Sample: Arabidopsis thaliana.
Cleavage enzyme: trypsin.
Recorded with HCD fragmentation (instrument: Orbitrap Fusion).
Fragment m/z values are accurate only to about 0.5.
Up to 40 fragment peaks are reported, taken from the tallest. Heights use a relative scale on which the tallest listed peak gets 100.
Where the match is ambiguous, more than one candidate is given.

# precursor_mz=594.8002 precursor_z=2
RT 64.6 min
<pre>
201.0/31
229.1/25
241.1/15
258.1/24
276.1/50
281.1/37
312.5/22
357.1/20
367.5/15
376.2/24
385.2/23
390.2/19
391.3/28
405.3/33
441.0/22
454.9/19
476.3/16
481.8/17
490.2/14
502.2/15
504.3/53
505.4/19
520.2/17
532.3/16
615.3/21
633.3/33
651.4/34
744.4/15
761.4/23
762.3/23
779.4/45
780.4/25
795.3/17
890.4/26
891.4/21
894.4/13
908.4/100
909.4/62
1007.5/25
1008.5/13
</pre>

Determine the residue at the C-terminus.
Y, tyrosine.

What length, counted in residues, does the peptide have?
9 amino acid residues.

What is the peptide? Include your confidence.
{"FKDIFQEVY": "high"}

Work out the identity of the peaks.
{"b7": 908.4, "b7 M+1": 909.4, "b4": 504.3, "b2": 276.1, "b6": 779.4, "y2": 281.1, "b5": 651.4, "b5-H2O": 633.3, "b3": 391.3, "b7-H2O": 890.4, "b8": 1007.5, "b2-H2O": 258.1, "b6-NH3": 762.3, "b6-H2O": 761.4, "b4 M+1": 505.4, "b6++": 390.2, "b7++": 454.9, "y4-H2O": 520.2, "a4": 476.3, "b8 M+1": 1008.5}

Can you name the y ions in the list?
y2.

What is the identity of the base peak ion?
m/z 908.4 corresponds to b7, i.e. the first 7 residues (FKDIFQE), charge 1+.